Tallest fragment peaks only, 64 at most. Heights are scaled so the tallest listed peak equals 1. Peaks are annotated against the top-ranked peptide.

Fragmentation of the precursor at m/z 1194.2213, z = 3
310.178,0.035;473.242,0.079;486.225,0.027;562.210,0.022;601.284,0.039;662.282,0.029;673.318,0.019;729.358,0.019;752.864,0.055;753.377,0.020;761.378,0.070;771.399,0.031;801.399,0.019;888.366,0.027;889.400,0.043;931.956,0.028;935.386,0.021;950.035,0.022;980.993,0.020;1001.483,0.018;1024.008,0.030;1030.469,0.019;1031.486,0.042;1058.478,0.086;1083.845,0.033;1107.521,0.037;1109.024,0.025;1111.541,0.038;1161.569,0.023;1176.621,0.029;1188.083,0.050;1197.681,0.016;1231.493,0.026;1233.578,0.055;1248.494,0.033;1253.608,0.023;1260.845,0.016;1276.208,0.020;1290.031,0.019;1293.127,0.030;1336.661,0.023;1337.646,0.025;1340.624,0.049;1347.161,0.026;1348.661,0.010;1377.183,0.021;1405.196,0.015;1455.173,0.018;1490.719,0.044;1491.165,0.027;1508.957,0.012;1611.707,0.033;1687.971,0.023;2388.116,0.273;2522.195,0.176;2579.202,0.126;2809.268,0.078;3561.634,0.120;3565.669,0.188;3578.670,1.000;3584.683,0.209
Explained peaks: no ion series assigned
Sequences that fit: unassigned
Neutral mass: 3579.642 Da

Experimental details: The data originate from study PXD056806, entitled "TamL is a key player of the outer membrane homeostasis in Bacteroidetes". Taxon: Flavobacterium johnsoniae. Experimental condition: medium: CYE medium. Digest: trypsin. The experiment used timsTOF Pro as its mass spectrometer.